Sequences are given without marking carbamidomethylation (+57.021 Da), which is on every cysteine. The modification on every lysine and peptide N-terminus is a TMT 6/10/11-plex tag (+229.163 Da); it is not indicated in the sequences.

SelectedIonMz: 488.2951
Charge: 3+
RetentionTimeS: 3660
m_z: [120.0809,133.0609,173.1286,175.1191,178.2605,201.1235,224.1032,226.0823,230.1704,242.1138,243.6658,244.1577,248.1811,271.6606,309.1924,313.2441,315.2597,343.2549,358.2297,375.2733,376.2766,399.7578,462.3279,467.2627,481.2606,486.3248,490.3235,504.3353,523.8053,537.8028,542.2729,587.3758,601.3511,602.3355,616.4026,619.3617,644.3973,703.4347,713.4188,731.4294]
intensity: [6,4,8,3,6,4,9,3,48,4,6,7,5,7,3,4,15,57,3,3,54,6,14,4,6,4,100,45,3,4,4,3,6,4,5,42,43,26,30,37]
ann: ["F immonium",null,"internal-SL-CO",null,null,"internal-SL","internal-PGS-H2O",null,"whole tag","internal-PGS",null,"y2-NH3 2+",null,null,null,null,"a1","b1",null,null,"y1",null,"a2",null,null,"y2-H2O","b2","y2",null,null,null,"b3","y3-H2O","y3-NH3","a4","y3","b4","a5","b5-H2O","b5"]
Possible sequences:
1) LFPGSLDQK (prob. 0.99)
Modifications: only the fixed ones; Elemental formula: C62[13C]8H113N13[15N]2O18; Monoisotopic mass: 1461.8597 Da; Error: +2.6 ppm; Bond coverage: 8 of 8; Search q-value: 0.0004; Observed mass: 1461.863 Da; Order not shown by the fragments: none

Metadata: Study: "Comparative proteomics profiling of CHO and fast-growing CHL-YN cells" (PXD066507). Species of origin: Cricetulus griseus. Recorded for this sample: tmt channels: CHO-K1-IgG cells, CHL-YN-IgG cells, lung tissue (triplicates); fraction: 24. Protease for the digest: trypsin. Which instrument and fragmentation? Orbitrap Fusion Lumos and HCD.